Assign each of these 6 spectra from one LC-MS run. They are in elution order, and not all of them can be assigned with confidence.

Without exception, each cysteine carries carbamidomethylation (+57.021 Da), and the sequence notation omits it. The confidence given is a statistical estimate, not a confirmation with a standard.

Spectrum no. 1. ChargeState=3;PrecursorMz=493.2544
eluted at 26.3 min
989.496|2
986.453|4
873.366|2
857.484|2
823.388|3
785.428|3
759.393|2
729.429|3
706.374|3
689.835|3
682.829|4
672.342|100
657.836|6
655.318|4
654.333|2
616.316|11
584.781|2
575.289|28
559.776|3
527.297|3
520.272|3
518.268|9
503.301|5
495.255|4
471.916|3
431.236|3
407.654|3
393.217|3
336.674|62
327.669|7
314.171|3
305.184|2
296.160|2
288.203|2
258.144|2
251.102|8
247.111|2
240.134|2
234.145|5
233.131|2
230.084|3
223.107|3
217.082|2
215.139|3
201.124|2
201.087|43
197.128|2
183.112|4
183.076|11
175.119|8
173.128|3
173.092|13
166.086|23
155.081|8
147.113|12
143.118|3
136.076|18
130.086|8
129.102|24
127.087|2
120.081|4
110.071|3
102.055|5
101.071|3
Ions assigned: none
Putative peptide: unidentified

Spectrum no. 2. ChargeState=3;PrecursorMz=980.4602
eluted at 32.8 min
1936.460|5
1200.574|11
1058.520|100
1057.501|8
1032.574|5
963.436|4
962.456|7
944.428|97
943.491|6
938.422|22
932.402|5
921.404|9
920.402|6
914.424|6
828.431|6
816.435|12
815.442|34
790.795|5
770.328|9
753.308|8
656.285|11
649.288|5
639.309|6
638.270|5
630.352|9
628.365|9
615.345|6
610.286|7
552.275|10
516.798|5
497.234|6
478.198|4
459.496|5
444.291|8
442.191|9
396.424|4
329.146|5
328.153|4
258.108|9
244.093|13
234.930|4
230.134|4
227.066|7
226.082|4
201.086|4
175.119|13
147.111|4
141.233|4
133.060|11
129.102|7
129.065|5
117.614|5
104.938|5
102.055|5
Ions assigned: none
Putative peptide: no reliable match

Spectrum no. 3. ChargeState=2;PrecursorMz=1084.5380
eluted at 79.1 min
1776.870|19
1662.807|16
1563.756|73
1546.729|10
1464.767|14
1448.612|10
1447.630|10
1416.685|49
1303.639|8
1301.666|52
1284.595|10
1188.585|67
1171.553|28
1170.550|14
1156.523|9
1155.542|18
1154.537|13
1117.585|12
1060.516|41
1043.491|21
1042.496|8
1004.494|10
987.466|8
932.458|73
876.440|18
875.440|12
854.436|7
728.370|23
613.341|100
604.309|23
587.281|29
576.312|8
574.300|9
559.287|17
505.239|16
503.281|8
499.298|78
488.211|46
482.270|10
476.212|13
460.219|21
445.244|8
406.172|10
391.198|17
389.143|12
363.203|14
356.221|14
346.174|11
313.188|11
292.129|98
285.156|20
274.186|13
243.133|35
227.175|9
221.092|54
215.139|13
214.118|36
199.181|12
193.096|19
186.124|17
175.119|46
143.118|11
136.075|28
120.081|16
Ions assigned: none
Putative peptide: no confident match
Several fragments fit a peptide of similar m/z: IIEYSVYLAIQSSQAGGELK [z=2] - b2 227.175, b3 356.221, y5 503.281, y9 876.440, y11 1117.585, y14 1464.767

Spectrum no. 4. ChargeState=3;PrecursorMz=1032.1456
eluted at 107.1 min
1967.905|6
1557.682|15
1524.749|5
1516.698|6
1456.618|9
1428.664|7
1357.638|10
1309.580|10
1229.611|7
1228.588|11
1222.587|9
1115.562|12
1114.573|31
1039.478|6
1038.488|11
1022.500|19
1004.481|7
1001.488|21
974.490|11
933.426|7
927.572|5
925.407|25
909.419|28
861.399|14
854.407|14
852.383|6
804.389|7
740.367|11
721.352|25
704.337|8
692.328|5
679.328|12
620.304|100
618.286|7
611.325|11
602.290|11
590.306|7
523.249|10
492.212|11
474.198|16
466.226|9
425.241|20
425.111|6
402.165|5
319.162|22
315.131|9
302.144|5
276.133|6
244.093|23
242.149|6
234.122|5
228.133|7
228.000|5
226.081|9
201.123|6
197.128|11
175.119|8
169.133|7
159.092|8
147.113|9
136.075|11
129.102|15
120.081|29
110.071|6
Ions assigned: none
Putative peptide: unknown

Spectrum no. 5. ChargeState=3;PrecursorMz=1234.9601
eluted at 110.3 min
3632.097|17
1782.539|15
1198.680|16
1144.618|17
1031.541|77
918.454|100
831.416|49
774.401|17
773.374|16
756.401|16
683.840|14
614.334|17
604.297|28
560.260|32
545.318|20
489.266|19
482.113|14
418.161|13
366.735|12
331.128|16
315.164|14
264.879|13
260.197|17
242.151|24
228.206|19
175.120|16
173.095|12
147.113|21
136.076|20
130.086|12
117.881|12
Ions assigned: none
Putative peptide: unidentified

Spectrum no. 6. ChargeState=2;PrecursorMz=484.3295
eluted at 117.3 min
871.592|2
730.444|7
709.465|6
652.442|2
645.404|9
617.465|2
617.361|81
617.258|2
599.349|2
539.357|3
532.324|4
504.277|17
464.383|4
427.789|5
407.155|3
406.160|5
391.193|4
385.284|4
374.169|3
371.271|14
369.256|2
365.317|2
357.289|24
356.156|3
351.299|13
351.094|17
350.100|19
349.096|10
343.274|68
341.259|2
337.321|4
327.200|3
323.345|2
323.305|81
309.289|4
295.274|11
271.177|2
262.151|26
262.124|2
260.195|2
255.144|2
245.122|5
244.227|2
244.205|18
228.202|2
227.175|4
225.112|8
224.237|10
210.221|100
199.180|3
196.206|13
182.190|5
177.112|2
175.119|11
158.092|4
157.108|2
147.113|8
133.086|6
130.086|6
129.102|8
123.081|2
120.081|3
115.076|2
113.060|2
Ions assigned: none
Putative peptide: no peptide assigned

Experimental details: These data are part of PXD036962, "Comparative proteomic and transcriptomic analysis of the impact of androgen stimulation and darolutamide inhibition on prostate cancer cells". Species of origin: Homo sapiens. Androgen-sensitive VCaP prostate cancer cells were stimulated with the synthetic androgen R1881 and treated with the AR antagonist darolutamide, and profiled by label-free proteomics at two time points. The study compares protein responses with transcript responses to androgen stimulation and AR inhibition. The sample: strain: VCaP; material: prostate cancer cell line. The protein sample was treated with trypsin for digestion. Spectra were recorded on Q Exactive Plus using HCD fragmentation.